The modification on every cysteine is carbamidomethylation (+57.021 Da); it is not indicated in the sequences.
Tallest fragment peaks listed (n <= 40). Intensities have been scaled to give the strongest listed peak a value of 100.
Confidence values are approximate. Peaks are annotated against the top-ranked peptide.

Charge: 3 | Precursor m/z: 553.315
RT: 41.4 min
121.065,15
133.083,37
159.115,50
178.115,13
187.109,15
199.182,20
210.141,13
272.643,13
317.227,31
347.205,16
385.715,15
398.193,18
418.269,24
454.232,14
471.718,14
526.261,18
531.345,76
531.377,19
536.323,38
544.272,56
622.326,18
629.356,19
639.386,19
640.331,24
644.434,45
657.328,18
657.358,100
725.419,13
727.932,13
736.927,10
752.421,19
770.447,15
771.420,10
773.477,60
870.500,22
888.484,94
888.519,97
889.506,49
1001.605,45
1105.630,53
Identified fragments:
159.115: y3^2
187.109: b2
317.227: y3
398.193: b4-H2O
418.269: y4
526.261: b5-H2O
531.345: y5
544.272: b5
629.356: a6
640.331: b6-NH3
644.434: y6
657.358: b6
727.932: y13-NH3^2
752.421: b7-H2O
770.447: b7
773.477: y7
870.500: y8-H2O
888.519: y8
1001.605: y9
Best match: SVQTQLIDELLTGLK [confident, 99%]
Modifications: none
Formula: C73H128N18O25
Calculated mass: 1656.9298 Da
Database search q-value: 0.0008
Order not shown by the fragments: S1-V2, Q3-Q5, G13-K15

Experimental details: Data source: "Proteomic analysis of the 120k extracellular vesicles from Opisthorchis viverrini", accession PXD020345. The material is from Opisthorchis viverrini. Sample conditions: material: 120k extracellular vesicles from adult worm excretory/secretory products; medium: RPMI 1640 with 1% glucose; extract: intravesicular cargo proteins (sonication release); fraction: gel slice 5. Enzymatic digestion was performed using trypsin. MS used: TripleTOF 6600.